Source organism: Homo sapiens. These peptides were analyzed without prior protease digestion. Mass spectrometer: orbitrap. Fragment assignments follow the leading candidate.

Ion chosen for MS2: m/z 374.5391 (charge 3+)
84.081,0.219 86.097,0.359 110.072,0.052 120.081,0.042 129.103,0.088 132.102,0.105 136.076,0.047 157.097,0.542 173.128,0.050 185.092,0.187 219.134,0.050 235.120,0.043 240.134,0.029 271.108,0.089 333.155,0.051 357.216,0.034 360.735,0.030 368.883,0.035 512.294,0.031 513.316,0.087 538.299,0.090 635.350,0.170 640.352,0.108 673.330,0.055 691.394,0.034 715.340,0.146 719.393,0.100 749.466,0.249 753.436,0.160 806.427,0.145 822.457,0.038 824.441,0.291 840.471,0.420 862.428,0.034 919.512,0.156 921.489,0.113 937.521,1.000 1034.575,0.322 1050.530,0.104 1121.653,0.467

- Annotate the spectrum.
  937.521 is y8, 157.097 is a2, 840.471 is y7, 86.097 is imm(L/I), 1034.575 is y9, 185.092 is b2, 753.436 is y6, 919.512 is y8-H2O, 640.352 is y5, 132.102 is y1, 719.393 is int(PSLQRH), 110.072 is imm(H), 219.134 is y2, 822.457 is y7-H2O, 512.294 is y4

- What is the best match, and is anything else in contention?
  1. SPPSLQRHSL, 99%

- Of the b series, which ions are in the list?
  b2.

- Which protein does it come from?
  Vascular endothelial growth factor receptor 3 (FLT4, P35916), residues 1217 to 1226.

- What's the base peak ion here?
  The peak at m/z 937.521 is y8: the last 8 residues (PSLQRHSL), charge 1+.